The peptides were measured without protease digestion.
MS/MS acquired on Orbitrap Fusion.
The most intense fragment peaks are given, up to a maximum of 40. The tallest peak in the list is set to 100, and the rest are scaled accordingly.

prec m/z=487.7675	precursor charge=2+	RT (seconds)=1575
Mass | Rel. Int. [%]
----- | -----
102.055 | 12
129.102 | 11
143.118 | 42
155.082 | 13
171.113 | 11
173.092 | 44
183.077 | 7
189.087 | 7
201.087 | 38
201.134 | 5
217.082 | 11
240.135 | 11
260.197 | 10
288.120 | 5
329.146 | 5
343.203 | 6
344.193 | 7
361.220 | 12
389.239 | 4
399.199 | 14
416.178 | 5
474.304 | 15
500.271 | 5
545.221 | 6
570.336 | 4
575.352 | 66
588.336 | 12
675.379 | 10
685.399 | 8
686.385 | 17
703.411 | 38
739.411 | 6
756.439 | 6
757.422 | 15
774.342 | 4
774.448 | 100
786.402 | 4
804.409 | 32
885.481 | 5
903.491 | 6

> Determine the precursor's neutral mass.
It is 973.520 Da, since (m/z − 1.00728) × 2 gives that value.

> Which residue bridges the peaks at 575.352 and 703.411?
The distance between the peaks is 128.059, which fits the residue mass of glutamine (Q), 128.059.

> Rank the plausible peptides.
AEAQTIRSV
Match probability: 0.99

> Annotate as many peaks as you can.
361.22 (y3), 474.30 (y4), 575.35 (y5), 703.41 (y6), 774.45 (y7), 903.49 (y8), 201.09 (b2), 344.19 (y3-NH3), 685.40 (y6-H2O), 686.39 (y6-NH3), 756.44 (y7-H2O), 757.42 (y7-NH3), 885.48 (y8-H2O), 183.08 (b2-H2O), 173.09 (a2), 329.15 (EAQ internal), 102.06 (immonium E)

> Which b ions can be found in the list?
b2.

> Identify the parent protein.
TOX high mobility group box family member 3 (TOX3, O15405), residues 335 to 343.

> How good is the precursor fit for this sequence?
From the calculated m/z, 487.7669, an error of +1.2 ppm follows.